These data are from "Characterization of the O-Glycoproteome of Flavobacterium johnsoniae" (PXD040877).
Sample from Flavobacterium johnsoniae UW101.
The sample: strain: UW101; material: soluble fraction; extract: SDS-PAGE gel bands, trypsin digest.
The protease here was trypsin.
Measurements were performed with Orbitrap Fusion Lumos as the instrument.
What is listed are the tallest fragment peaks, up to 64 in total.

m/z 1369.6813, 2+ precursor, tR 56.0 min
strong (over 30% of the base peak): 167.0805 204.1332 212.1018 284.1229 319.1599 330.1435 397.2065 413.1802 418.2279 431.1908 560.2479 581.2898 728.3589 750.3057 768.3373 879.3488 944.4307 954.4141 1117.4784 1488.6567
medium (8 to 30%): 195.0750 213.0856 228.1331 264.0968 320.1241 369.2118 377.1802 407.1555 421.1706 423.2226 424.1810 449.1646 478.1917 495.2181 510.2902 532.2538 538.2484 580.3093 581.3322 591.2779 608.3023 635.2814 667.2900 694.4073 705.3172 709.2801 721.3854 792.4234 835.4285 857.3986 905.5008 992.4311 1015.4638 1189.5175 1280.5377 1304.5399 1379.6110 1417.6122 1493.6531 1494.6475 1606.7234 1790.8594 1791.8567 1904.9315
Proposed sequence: INPNPDALLAIINVYYWTEDFEK
Match confidence: very high
Mods: none; Formula: C129H188N28O38; Theoretical neutral mass: 2737.3639 Da; Explained intensity: 34%; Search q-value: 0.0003; Protein: YaiO beta-barrel domain-containing protein (Fjoh_3923, A5FCY8); Position in protein: 88-110; Organism: Flavobacterium johnsoniae
Assigned peaks: b_2+ 228.13; internal PDA 284.12; internal NVY 377.18; internal PDAL 397.21; y_3+ 423.22; internal PNPD 424.18; internal PNPDA 495.22; internal PDALL 510.29; y_4+ 538.25; internal PNPDAL 608.30; y_5+ 667.29; b_7-NH3+ 705.32; y_6+ 768.34; b_8+ 835.43; y_7+ 954.41; y_8+ 1117.48; y_9+ 1280.54; y_10+ 1379.61; y_11+ 1493.65; y_11+ 13C 1494.65; y_12+ 1606.72; y_14+ 1790.86; y_14+ 13C 1791.86